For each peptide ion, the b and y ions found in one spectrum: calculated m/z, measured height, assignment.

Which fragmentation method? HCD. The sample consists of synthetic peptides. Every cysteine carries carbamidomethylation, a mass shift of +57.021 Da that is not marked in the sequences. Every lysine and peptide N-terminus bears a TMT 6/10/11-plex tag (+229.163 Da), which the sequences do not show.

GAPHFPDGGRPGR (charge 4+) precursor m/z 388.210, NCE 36
[120.081, 260] [immonium F]  [165.100, 20] [y3^2]  [175.119, 80] [y1]  [232.140, 20] [y2]
[287.192, 80] [b1]  [296.674, 140] [b4^2]  [300.172, 619] [y6^2]  [329.193, 210] [y3]
[357.686, 80] [y7^2]  [358.229, 999] [b2]  [398.204, 30] [y11^3]  [406.212, 400] [y8^2]
[455.282, 300] [b3]  [479.746, 100] [y9^2]  [592.340, 110] [b4]  [599.337, 30] [y6]
[714.364, 30] [y7]  [811.417, 10] [y8]

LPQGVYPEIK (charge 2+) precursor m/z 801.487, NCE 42
[343.254, 999] [b1]  [376.276, 619] [y1]  [440.307, 40] [b2]  [489.360, 310] [y2]
[568.366, 70] [b3]  [618.402, 60] [y3]  [625.387, 150] [b4]  [715.455, 609] [y4]
[724.456, 100] [b5]  [878.518, 150] [y5]  [887.519, 40] [b6]  [977.587, 20] [y6]
[1034.608, 40] [y7]  [1259.720, 40] [y9]

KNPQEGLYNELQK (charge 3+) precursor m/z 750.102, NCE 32
[294.218, 60] [b1^2]  [351.239, 310] [b2^2]  [376.276, 519] [y1]  [399.766, 60] [b3^2]
[463.795, 380] [b4^2]  [504.334, 529] [y2]  [528.316, 769] [b5^2]  [556.827, 989] [b6^2]
[587.428, 140] [b1]  [613.369, 999] [b7^2]  [617.418, 519] [y3]  [694.901, 490] [b8^2]
[701.471, 250] [b2]  [746.461, 290] [y4]  [751.922, 440] [b9^2]  [774.417, 50] [y11^2]
[816.443, 639] [b10^2]  [860.504, 529] [y5]  [872.985, 180] [b11^2]  [926.582, 60] [b4]
[937.015, 120] [b12^2]  [1023.567, 400] [y6]  [1055.625, 110] [b5]  [1112.646, 80] [b6]
[1136.651, 60] [y7]  [1193.673, 250] [y8]  [1225.730, 110] [b7]  [1322.715, 110] [y9]
[1388.794, 90] [b8]  [1547.827, 70] [y11]  [1744.963, 30] [b11]

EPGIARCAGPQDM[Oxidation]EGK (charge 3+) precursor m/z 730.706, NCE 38
[359.213, 410] [b1]  [376.276, 40] [y1]  [427.258, 40] [b6^2]  [433.297, 120] [y2]
[507.274, 10] [b7^2]  [513.287, 20] [b3]  [525.260, 10] [y7^2]  [542.792, 10] [b8^2]
[562.340, 50] [y3]  [571.303, 20] [b9^2]  [626.371, 40] [b4]  [683.859, 20] [b11^2]
[697.408, 20] [b5]  [709.375, 999] [y4]  [741.372, 160] [b12^2]  [916.453, 30] [y15^2]

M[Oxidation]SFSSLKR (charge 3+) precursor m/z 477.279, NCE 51
[175.119, 999] [y1]  [266.692, 20] [y2^2]  [323.234, 120] [y3^2]  [366.750, 110] [y4^2]
[377.206, 70] [b1]  [410.266, 50] [y5^2]  [464.238, 60] [b2]  [483.800, 200] [y6^2]
[527.316, 90] [y7^2]  [532.377, 30] [y2]  [732.493, 20] [y4]  [819.525, 40] [y5]

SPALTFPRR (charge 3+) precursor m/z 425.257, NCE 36
[175.119, 539] [y1]  [214.640, 110] [y3^2]  [288.174, 80] [y4^2]  [317.202, 410] [b1]
[338.698, 60] [y5^2]  [395.240, 40] [y6^2]  [414.255, 30] [b2]  [428.273, 240] [y3]
[430.759, 30] [y7^2]  [479.285, 390] [y8^2]  [485.292, 999] [b3]  [550.327, 60] [b8^2]
[575.341, 80] [y4]  [598.376, 400] [b4]  [676.389, 120] [y5]  [699.424, 160] [b5]
[789.473, 50] [y6]  [846.492, 20] [b6]  [860.510, 30] [y7]  [957.563, 20] [y8]

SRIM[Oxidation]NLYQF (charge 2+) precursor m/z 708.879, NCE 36
[166.086, 874] [y1]  [294.145, 718] [y2]  [317.202, 156] [b1]  [424.237, 780] [b5^2]
[457.208, 125] [y3]  [473.303, 437] [b2]  [480.779, 999] [b6^2]  [562.310, 843] [b7^2]
[626.339, 500] [b8^2]  [733.423, 156] [b4]  [847.466, 312] [b5]  [960.550, 437] [b6]
[1123.613, 656] [b7]

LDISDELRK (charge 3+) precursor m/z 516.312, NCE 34
[266.692, 20] [y2^2]  [323.234, 999] [y3^2]  [343.254, 70] [b1]  [376.276, 240] [y1]
[387.755, 829] [y4^2]  [445.269, 20] [y5^2]  [458.281, 400] [b2]  [488.785, 20] [y6^2]
[545.327, 380] [y7^2]  [571.365, 100] [b3]  [586.330, 40] [b8^2]  [602.840, 90] [y8^2]
[658.397, 60] [b4]  [773.424, 509] [b5]  [902.467, 240] [b6]  [1015.551, 10] [b7]

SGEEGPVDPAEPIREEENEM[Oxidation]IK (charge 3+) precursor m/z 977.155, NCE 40
[317.202, 100] [b1]  [374.224, 60] [b2]  [376.276, 220] [y1]  [489.360, 90] [y2]
[503.266, 250] [b3]  [632.309, 270] [b4]  [636.395, 20] [y3]  [689.330, 240] [b5]
[765.438, 30] [y4]  [786.383, 50] [b6]  [816.927, 20] [y11^2]  [832.428, 10] [b14^2]
[885.452, 120] [b7]  [961.471, 20] [b16^2]  [965.493, 60] [y14^2]  [1000.478, 999] [b8]
[1025.992, 20] [b17^2]  [1083.013, 20] [b18^2]  [1097.531, 10] [b9]  [1137.566, 30] [y7]
[1147.535, 30] [b19^2]  [1168.568, 30] [b10]  [1266.609, 90] [y8]  [1297.611, 60] [b11]
[1507.748, 10] [b13]

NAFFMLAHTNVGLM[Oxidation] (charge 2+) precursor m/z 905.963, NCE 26
[166.053, 60] [y1]  [279.137, 40] [y2]  [336.159, 70] [y3]  [344.213, 40] [b1]
[415.250, 40] [b2]  [435.227, 120] [y4]  [549.270, 80] [y5]  [562.319, 50] [b3]
[581.307, 100] [b8^2]  [631.831, 160] [b9^2]  [650.318, 90] [y6]  [688.853, 420] [b10^2]
[709.387, 40] [b4]  [738.387, 999] [b11^2]  [766.898, 539] [b12^2]  [787.377, 110] [y7]
[823.440, 799] [b13^2]  [840.428, 70] [b5]  [858.414, 50] [y8]  [953.512, 90] [b6]
[971.498, 20] [y9]  [1024.549, 200] [b7]  [1161.608, 90] [b8]  [1262.655, 40] [b9]
[1376.698, 20] [b10]

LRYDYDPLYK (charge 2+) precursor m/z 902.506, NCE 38
[343.254, 70] [b1]  [376.276, 549] [y1]  [499.355, 120] [b2]  [528.272, 70] [b6^2]
[539.339, 260] [y2]  [576.798, 20] [b7^2]  [633.340, 10] [b8^2]  [652.423, 60] [y3]
[662.419, 40] [b3]  [749.476, 939] [y4]  [777.446, 400] [b4]  [864.503, 20] [y5]
[940.509, 50] [b5]  [1027.566, 60] [y6]  [1055.536, 999] [b6]  [1142.593, 10] [y7]
[1265.673, 20] [b8]  [1305.656, 20] [y8]  [1428.736, 20] [b9]

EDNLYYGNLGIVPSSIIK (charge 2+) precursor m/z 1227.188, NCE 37
[359.213, 110] [b1]  [376.276, 519] [y1]  [474.240, 410] [b2]  [489.360, 320] [y2]
[588.283, 400] [b3]  [602.444, 80] [y3]  [689.476, 90] [y4]  [701.367, 430] [b4]
[776.508, 50] [y5]  [864.430, 519] [b5]  [873.561, 999] [y6]  [972.629, 180] [y7]
[1027.493, 190] [b6]  [1084.515, 90] [b7]  [1142.735, 120] [y9]  [1198.558, 180] [b8]
[1255.819, 30] [y10]  [1311.642, 90] [b9]  [1368.663, 130] [b10]  [1426.883, 40] [y12]
[1481.747, 90] [b11]  [1580.816, 40] [b12]

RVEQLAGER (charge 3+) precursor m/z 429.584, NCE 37
[175.119, 819] [y1]  [181.095, 10] [y3^2]  [193.639, 220] [b1^2]  [216.614, 20] [y4^2]
[243.174, 20] [b2^2]  [304.162, 50] [y2]  [307.695, 370] [b3^2]  [361.183, 470] [y3]
[371.724, 400] [b4^2]  [386.271, 40] [b1]  [428.266, 290] [b5^2]  [432.220, 999] [y4]
[463.785, 260] [b6^2]  [485.340, 10] [b2]  [492.295, 290] [b7^2]  [545.304, 370] [y5]
[556.817, 190] [b8^2]  [614.382, 230] [b3]  [673.363, 160] [y6]  [742.441, 100] [b4]
[802.405, 80] [y7]  [855.525, 30] [b5]  [901.474, 80] [y8]  [926.562, 20] [b6]
[983.584, 30] [b7]

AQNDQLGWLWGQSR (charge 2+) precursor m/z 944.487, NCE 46
[175.119, 470] [y1]  [262.151, 140] [y2]  [301.207, 729] [b1]  [390.210, 50] [y3]
[429.266, 370] [b2]  [447.231, 210] [y4]  [543.309, 200] [b3]  [633.310, 180] [y5]
[658.336, 999] [b4]  [746.394, 90] [y6]  [786.394, 490] [b5]  [899.478, 170] [b6]
[932.474, 30] [y7]  [956.500, 340] [b7]  [989.495, 90] [y8]  [1102.579, 40] [y9]
[1142.579, 40] [b8]  [1230.638, 90] [y10]